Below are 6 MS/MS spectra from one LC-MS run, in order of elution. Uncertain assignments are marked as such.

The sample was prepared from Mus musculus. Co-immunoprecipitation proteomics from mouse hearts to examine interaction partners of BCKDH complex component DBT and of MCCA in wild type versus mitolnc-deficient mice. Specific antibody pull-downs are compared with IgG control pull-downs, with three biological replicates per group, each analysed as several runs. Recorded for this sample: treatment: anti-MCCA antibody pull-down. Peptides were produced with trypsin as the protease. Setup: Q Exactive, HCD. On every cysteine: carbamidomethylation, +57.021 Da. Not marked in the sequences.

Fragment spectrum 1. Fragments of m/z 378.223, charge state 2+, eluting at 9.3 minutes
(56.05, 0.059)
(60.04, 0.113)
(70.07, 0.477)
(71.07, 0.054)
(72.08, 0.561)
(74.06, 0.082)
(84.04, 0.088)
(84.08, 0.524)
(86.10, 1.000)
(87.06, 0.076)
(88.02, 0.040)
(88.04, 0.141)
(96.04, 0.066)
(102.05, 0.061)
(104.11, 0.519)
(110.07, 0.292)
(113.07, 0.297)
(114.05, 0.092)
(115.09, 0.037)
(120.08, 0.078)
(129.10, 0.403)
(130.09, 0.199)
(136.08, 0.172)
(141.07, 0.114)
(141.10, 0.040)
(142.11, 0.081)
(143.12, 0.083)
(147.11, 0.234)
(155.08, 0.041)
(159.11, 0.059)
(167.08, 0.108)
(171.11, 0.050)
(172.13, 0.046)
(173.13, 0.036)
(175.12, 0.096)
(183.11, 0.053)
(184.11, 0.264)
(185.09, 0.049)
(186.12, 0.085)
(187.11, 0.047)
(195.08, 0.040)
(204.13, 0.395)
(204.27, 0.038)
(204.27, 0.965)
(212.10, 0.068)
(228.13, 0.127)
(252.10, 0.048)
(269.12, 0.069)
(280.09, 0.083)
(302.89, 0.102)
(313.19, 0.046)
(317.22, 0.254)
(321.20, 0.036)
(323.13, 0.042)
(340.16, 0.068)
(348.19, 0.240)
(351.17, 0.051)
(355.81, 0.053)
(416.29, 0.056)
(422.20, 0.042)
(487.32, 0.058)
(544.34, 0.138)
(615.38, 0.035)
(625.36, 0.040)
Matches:
1) [Delta:H(2)C(2)]-NAGAVIGK 70%
Marked peaks:
(56.05, 0.059) (?)
(60.04, 0.113) (?)
(70.07, 0.477) (?)
(71.07, 0.054) (?)
(72.08, 0.561) (imm(V))
(74.06, 0.082) (?)
(84.04, 0.088) (?)
(84.08, 0.524) (imm(K-NH3))
(86.10, 1.000) (imm(L/I))
(87.06, 0.076) (imm(N))
(88.02, 0.040) (?)
(88.04, 0.141) (?)
(96.04, 0.066) (?)
(102.05, 0.061) (?)
(104.11, 0.519) (?)
(110.07, 0.292) (?)
(113.07, 0.297) (a1)
(114.05, 0.092) (?)
(115.09, 0.037) (?)
(120.08, 0.078) (?)
(129.10, 0.403) (y1-H2O)
(130.09, 0.199) (y1-NH3)
(136.08, 0.172) (?)
(141.07, 0.114) (b1)
(141.10, 0.040) (?)
(142.11, 0.081) (?)
(143.12, 0.083) (int(AV-CO))
(147.11, 0.234) (y1)
(155.08, 0.041) (?)
(159.11, 0.059) (?)
(167.08, 0.108) (?)
(171.11, 0.050) (int(AV))
(172.13, 0.046) (?)
(173.13, 0.036) (?)
(175.12, 0.096) (?)
(183.11, 0.053) (?)
(184.11, 0.264) (a2)
(185.09, 0.049) (?)
(186.12, 0.085) (y2-H2O)
(187.11, 0.047) (y2-NH3)
(195.08, 0.040) (b2-NH3)
(204.13, 0.395) (y2)
(204.27, 0.038) (?)
(204.27, 0.965) (?)
(212.10, 0.068) (b2)
(228.13, 0.127) (int(GAV))
(252.10, 0.048) (b3-NH3)
(269.12, 0.069) (b3)
(280.09, 0.083) (?)
(302.89, 0.102) (?)
(313.19, 0.046) (?)
(317.22, 0.254) (y3)
(321.20, 0.036) (?)
(323.13, 0.042) (b4-NH3)
(340.16, 0.068) (b4)
(348.19, 0.240) (?)
(351.17, 0.051) (?)
(355.81, 0.053) (?)
(416.29, 0.056) (y4)
(422.20, 0.042) (b5-NH3)
(487.32, 0.058) (y5)
(544.34, 0.138) (y6)
(615.38, 0.035) (y7)
(625.36, 0.040) (?)

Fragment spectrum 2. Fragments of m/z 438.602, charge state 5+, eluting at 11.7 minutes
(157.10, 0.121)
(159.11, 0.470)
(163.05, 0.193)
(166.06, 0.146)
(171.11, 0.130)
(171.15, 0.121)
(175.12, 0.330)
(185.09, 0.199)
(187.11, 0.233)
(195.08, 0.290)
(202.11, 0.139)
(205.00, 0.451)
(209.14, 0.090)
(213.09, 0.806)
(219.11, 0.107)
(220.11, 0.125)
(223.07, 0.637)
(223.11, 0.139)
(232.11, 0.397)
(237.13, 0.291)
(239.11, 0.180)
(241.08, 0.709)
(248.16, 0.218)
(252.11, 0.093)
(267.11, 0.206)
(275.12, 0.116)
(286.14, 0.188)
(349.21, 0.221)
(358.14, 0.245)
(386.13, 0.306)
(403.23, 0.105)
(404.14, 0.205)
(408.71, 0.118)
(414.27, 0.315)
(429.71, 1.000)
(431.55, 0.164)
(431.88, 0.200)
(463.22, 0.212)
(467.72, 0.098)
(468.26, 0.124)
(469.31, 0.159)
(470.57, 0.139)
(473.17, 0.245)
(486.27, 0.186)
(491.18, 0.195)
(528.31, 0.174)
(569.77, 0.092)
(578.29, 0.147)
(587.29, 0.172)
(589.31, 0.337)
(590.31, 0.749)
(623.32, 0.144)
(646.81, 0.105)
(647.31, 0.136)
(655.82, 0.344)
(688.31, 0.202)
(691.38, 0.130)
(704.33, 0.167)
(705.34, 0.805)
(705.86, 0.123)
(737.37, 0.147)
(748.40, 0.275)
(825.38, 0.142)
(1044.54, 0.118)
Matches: not identified

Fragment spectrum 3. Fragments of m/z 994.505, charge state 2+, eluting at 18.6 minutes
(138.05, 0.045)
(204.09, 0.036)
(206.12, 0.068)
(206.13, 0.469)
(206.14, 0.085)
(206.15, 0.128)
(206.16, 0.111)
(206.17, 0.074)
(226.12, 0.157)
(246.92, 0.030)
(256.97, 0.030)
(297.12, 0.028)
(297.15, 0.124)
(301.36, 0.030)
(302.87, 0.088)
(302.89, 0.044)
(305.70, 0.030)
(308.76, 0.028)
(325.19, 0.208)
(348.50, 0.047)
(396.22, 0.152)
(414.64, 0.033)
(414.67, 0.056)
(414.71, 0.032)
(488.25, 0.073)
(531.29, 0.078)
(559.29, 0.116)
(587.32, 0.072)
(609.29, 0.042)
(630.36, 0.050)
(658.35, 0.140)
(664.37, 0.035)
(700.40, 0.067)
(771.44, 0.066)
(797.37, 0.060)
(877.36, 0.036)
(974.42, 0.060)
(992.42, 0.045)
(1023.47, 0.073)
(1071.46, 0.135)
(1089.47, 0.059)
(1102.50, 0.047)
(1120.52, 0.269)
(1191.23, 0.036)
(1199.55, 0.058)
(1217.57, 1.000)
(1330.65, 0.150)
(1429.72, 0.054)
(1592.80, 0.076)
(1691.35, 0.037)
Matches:
1) APQVYVLPPPEEEM[Dioxidation]TKK 85%
Molecular formula: C89H142N20O29S; Backbone bonds with an ion: 8 of 16
Marked peaks:
(138.05, 0.045) (?)
(204.09, 0.036) (?)
(206.12, 0.068) (?)
(206.13, 0.469) (?)
(206.14, 0.085) (?)
(206.15, 0.128) (?)
(206.16, 0.111) (?)
(206.17, 0.074) (?)
(226.12, 0.157) (int(PQ))
(246.92, 0.030) (?)
(256.97, 0.030) (?)
(297.12, 0.028) (?)
(297.15, 0.124) (b3)
(301.36, 0.030) (?)
(302.87, 0.088) (?)
(302.89, 0.044) (?)
(305.70, 0.030) (?)
(308.76, 0.028) (?)
(325.19, 0.208) (int(PQV))
(348.50, 0.047) (?)
(396.22, 0.152) (b4)
(414.64, 0.033) (?)
(414.67, 0.056) (?)
(414.71, 0.032) (?)
(488.25, 0.073) (int(PQVY))
(531.29, 0.078) (a5)
(559.29, 0.116) (b5)
(587.32, 0.072) (int(PQVYV))
(609.29, 0.042) (y10 2+)
(630.36, 0.050) (a6)
(658.35, 0.140) (b6)
(664.37, 0.035) (?)
(700.40, 0.067) (int(PQVYVL))
(771.44, 0.066) (b7)
(797.37, 0.060) (y6)
(877.36, 0.036) (?)
(974.42, 0.060) (?)
(992.42, 0.045) (?)
(1023.47, 0.073) (y8)
(1071.46, 0.135) (?)
(1089.47, 0.059) (?)
(1102.50, 0.047) (y9-H2O)
(1120.52, 0.269) (y9)
(1191.23, 0.036) (?)
(1199.55, 0.058) (?)
(1217.57, 1.000) (y10)
(1330.65, 0.150) (y11)
(1429.72, 0.054) (y12)
(1592.80, 0.076) (y13)
(1691.35, 0.037) (?)

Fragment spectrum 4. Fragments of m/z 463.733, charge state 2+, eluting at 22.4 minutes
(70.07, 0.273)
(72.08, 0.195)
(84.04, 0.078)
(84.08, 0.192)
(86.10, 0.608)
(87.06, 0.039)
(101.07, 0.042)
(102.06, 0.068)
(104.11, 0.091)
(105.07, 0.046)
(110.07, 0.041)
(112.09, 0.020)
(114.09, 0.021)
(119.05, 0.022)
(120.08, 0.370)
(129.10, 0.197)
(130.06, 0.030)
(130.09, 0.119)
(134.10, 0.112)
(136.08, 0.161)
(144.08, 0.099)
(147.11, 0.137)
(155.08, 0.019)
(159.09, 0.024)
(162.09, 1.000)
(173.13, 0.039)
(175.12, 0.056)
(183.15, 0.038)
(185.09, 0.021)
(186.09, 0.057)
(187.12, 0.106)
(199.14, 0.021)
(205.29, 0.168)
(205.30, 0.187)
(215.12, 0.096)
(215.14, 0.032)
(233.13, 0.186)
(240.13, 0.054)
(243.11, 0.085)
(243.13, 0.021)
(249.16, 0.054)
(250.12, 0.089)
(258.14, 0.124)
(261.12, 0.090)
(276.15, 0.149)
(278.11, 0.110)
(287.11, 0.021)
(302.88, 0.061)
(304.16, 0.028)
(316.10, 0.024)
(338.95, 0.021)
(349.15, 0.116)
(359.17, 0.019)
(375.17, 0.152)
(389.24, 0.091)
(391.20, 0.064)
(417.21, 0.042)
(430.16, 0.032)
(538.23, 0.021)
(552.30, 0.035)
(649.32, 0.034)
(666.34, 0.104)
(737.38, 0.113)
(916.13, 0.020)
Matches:
1) [Acetyl]-FANYIEK 90%
Molecular formula: C44H63N9O13; Backbone bonds with an ion: 6 of 6
Marked peaks:
(70.07, 0.273) (?)
(72.08, 0.195) (?)
(84.04, 0.078) (imm(E-H2O))
(84.08, 0.192) (imm(K-NH3))
(86.10, 0.608) (imm(L/I))
(87.06, 0.039) (imm(N))
(101.07, 0.042) (?)
(102.06, 0.068) (imm(E))
(104.11, 0.091) (?)
(105.07, 0.046) (?)
(110.07, 0.041) (?)
(112.09, 0.020) (?)
(114.09, 0.021) (?)
(119.05, 0.022) (?)
(120.08, 0.370) (imm(F))
(129.10, 0.197) (y1-H2O)
(130.06, 0.030) (?)
(130.09, 0.119) (y1-NH3)
(134.10, 0.112) (?)
(136.08, 0.161) (imm(Y))
(144.08, 0.099) (?)
(147.11, 0.137) (y1)
(155.08, 0.019) (?)
(159.09, 0.024) (?)
(162.09, 1.000) (a1)
(173.13, 0.039) (?)
(175.12, 0.056) (?)
(183.15, 0.038) (?)
(185.09, 0.021) (?)
(186.09, 0.057) (int(AN))
(187.12, 0.106) (?)
(199.14, 0.021) (?)
(205.29, 0.168) (?)
(205.30, 0.187) (?)
(215.12, 0.096) (?)
(215.14, 0.032) (int(IE-CO))
(233.13, 0.186) (a2)
(240.13, 0.054) (?)
(243.11, 0.085) (b2-H2O)
(243.13, 0.021) (int(IE))
(249.16, 0.054) (?)
(250.12, 0.089) (int(NY-CO))
(258.14, 0.124) (y2-H2O)
(261.12, 0.090) (b2)
(276.15, 0.149) (y2)
(278.11, 0.110) (int(NY))
(287.11, 0.021) (?)
(302.88, 0.061) (?)
(304.16, 0.028) (?)
(316.10, 0.024) (?)
(338.95, 0.021) (?)
(349.15, 0.116) (int(ANY))
(359.17, 0.019) (?)
(375.17, 0.152) (b3)
(389.24, 0.091) (y3)
(391.20, 0.064) (int(NYI))
(417.21, 0.042) (?)
(430.16, 0.032) (?)
(538.23, 0.021) (b4)
(552.30, 0.035) (y4)
(649.32, 0.034) (y5-NH3)
(666.34, 0.104) (y5)
(737.38, 0.113) (y6)
(916.13, 0.020) (?)

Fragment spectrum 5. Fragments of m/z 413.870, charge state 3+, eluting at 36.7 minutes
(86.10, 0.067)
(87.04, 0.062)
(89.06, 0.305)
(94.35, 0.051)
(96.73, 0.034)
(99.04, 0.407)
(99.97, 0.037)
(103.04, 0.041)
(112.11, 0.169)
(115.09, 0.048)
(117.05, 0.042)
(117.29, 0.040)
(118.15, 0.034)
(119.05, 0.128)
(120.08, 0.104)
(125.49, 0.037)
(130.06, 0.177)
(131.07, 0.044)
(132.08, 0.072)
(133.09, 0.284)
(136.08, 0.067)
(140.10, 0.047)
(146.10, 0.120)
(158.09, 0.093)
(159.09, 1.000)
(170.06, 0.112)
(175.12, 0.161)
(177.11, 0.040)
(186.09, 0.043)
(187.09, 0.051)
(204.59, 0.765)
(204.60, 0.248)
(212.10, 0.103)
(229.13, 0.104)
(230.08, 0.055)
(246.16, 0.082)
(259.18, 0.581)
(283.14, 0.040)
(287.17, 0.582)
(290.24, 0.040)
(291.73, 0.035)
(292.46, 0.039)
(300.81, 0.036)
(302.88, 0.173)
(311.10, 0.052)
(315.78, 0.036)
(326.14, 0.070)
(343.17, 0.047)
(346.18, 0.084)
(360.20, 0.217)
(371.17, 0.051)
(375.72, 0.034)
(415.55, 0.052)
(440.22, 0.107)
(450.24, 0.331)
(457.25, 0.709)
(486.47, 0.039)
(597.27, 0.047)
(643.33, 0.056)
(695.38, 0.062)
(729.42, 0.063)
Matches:
1) [Delta:H(2)C(2)]-FLYM[Oxidation]WPNAR 85%
Backbone bonds with an ion: 7 of 8
Marked peaks:
(86.10, 0.067) (imm(L/I))
(87.04, 0.062) (?)
(89.06, 0.305) (?)
(94.35, 0.051) (?)
(96.73, 0.034) (?)
(99.04, 0.407) (?)
(99.97, 0.037) (?)
(103.04, 0.041) (?)
(112.11, 0.169) (?)
(115.09, 0.048) (?)
(117.05, 0.042) (?)
(117.29, 0.040) (?)
(118.15, 0.034) (?)
(119.05, 0.128) (?)
(120.08, 0.104) (imm(F))
(125.49, 0.037) (?)
(130.06, 0.177) (?)
(131.07, 0.044) (?)
(132.08, 0.072) (?)
(133.09, 0.284) (?)
(136.08, 0.067) (imm(Y))
(140.10, 0.047) (?)
(146.10, 0.120) (a1)
(158.09, 0.093) (y1-NH3)
(159.09, 1.000) (imm(W))
(170.06, 0.112) (?)
(175.12, 0.161) (y1)
(177.11, 0.040) (?)
(186.09, 0.043) (int(NA))
(187.09, 0.051) (?)
(204.59, 0.765) (?)
(204.60, 0.248) (?)
(212.10, 0.103) (int(PN))
(229.13, 0.104) (y4 2+)
(230.08, 0.055) (?)
(246.16, 0.082) (y2)
(259.18, 0.581) (a2)
(283.14, 0.040) (int(PNA))
(287.17, 0.582) (b2)
(290.24, 0.040) (?)
(291.73, 0.035) (?)
(292.46, 0.039) (?)
(300.81, 0.036) (?)
(302.88, 0.173) (?)
(311.10, 0.052) (int(YM[Oxidation]))
(315.78, 0.036) (?)
(326.14, 0.070) (?)
(343.17, 0.047) (y3-NH3)
(346.18, 0.084) (?)
(360.20, 0.217) (y3)
(371.17, 0.051) (?)
(375.72, 0.034) (?)
(415.55, 0.052) (?)
(440.22, 0.107) (y4-NH3)
(450.24, 0.331) (b3)
(457.25, 0.709) (y4)
(486.47, 0.039) (?)
(597.27, 0.047) (b4)
(643.33, 0.056) (y5)
(695.38, 0.062) (?)
(729.42, 0.063) (?)

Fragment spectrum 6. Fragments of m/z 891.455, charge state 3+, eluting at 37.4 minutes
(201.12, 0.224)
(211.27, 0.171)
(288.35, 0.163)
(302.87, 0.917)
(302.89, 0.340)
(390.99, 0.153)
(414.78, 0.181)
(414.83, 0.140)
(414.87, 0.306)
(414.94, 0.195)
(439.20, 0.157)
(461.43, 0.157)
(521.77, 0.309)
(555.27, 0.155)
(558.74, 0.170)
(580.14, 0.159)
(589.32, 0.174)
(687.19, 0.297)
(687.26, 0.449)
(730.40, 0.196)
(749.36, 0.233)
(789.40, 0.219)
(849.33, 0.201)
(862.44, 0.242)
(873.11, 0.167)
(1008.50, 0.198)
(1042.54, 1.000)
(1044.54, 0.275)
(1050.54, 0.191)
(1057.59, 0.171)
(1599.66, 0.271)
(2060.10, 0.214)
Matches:
1) TVISMGRDSELIGNFVACM[Oxidation]TAILR selected as M+2 45%
Marked peaks:
(201.12, 0.224) (b2)
(211.27, 0.171) (?)
(288.35, 0.163) (?)
(302.87, 0.917) (?)
(302.89, 0.340) (?)
(390.99, 0.153) (?)
(414.78, 0.181) (?)
(414.83, 0.140) (?)
(414.87, 0.306) (?)
(414.94, 0.195) (?)
(439.20, 0.157) (?)
(461.43, 0.157) (?)
(521.77, 0.309) (?)
(555.27, 0.155) (?)
(558.74, 0.170) (?)
(580.14, 0.159) (?)
(589.32, 0.174) (?)
(687.19, 0.297) (?)
(687.26, 0.449) (?)
(730.40, 0.196) (?)
(749.36, 0.233) (?)
(789.40, 0.219) (?)
(849.33, 0.201) (?)
(862.44, 0.242) (y15 2+)
(873.11, 0.167) (?)
(1008.50, 0.198) (?)
(1042.54, 1.000) (?)
(1044.54, 0.275) (?)
(1050.54, 0.191) (y9)
(1057.59, 0.171) (?)
(1599.66, 0.271) (?)
(2060.10, 0.214) (?)